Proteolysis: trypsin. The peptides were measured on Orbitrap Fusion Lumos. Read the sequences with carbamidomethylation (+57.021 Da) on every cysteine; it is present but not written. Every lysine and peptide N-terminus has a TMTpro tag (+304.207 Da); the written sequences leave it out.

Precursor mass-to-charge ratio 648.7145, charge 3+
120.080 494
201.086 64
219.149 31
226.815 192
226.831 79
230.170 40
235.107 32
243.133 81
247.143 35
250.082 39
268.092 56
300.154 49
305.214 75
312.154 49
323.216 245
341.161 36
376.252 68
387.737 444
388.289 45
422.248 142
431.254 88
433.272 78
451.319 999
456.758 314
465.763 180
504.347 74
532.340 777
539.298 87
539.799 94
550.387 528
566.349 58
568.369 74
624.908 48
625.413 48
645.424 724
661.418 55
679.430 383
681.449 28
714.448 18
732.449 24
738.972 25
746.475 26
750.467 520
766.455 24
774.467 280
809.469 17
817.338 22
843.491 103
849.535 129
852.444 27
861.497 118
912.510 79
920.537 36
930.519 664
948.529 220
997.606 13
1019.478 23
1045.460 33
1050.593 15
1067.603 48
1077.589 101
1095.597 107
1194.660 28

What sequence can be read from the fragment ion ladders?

The precursor sits at m/z 648.7145 with charge 3+, so the neutral mass is 1943.122 Da.

y ladder, read from the C-terminal end, beginning with water plus a proton (19.018):
y1 451.319: +432.301 = K(+304.21)
y2 550.387: +99.068 = V
y3 679.430: +129.043 = E
y4 750.467: +71.037 = A
y5 849.535: +99.068 = V
Intact peptide (MH+) less the final y ion: 1094.59 = a stretch that the mass alone does not identify

b series from the N-terminal end, starting value H+ (1.007):
b1 376.252: +375.245 = A with the terminal +304.21
b2 433.272: +57.020 = G
b3 532.340: +99.068 = V
b4 645.424: +113.084 = L/I
b5 774.467: +129.043 = E
b6 861.497: +87.030 = S
b7 948.529: +87.032 = S
b8 1095.597: +147.068 = F
b9 1194.660: +99.063 = V

Peptide match AGVLESSFVAEVK; calc. mass 1943.122 Da. The steps do not tell L from I, so the letters chosen there are not shown by the ladders.

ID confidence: 99%
Peaks accounted for: 451.319 is y1 +K | 550.387 is y2 +V | 679.430 is y3 +E | 750.467 is y4 +A | 849.535 is y5 +V | 376.252 is b1 +A | 433.272 is b2 +G | 532.340 is b3 +V | 645.424 is b4 +L | 774.467 is b5 +E | 861.497 is b6 +S | 948.529 is b7 +S | 1095.597 is b8 +F | 1194.660 is b9 +V | 661.418 is y3-H2O | 732.449 is y4-H2O | 843.491 is b6-H2O | 930.519 is b7-H2O | 1077.589 is b8-H2O | 504.347 is a3 | 746.475 is a5 | 920.537 is a7 | 1067.603 is a8 | 201.086 is internal AE | 219.149 is internal FV-CO | 235.107 is internal SF | 243.133 is internal LE | 247.143 is internal FV | 300.154 is internal VAE | 120.080 is imm(F) | 305.214 is intact tag